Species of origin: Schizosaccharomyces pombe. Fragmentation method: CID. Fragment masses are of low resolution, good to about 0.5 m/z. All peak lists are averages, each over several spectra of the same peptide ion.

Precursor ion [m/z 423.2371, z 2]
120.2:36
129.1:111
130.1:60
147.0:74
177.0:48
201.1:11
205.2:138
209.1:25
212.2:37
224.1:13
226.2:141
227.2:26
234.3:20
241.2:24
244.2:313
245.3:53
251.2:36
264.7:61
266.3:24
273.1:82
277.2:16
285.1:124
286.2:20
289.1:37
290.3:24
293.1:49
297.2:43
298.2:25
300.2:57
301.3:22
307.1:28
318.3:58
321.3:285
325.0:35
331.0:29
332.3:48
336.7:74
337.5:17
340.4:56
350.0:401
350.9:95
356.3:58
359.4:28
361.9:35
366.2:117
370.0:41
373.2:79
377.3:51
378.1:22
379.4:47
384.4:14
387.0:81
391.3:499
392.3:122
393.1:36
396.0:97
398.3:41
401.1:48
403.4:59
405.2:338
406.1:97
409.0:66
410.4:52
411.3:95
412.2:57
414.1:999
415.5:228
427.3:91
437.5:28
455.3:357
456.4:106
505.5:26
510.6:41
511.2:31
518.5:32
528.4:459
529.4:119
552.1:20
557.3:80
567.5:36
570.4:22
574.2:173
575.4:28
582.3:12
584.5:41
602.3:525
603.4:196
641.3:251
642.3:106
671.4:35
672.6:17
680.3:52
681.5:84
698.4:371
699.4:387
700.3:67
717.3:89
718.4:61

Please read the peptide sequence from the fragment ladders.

The precursor is at m/z 423.2371, its charge is 2+, and its neutral mass is 844.460 Da.

y ions read from the C-terminal end; the starting point is water plus a proton (19.018):
y2 244.2: +225.2 = tentatively K/Q + P, order unknown
y3 391.3: +147.1 = F
y4 528.4: +137.1 = H
y5 641.3: +112.9 = L/I
y6 698.4: +57.1 = G
End of the y ladder to MH+: 147.1 = F

In the b series, reading runs from the N-terminus and begins at a proton (1.007):
b2 205.2: +204.2 = tentatively C + T, or F + G, or G + M(+15.99), order unknown
b3 318.3: +113.1 = L/I
b4 455.3: +137.0 = H
b5 602.3: +147.0 = F
b6 699.4: +97.1 = P
The last b ion falls 128.1 short of MH+ minus water, which corresponds to K/Q

The sequence assigned to this spectrum is FGLHFPK, and its computed mass is 844.460 Da. The masses do not tell L from I or K from Q, so that choice is not read from the ladders.

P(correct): 0.99
Interpreted peaks:
129.1	y1-18
205.2	b2
226.2	y2-18
244.2	y2
300.2	b3-18
318.3	b3
321.3	y5^2
350.0	y6^2
391.3	y3
392.3	y3 iso1
414.1	p-18^2
427.3	a4
455.3	b4
456.4	b4 iso1
528.4	y4
529.4	y4 iso1
602.3	b5
603.4	b5 iso1
641.3	y5
642.3	y5 iso1
681.5	y6-17 or b6-18
698.4	y6
699.4	b6
700.3	b6 iso1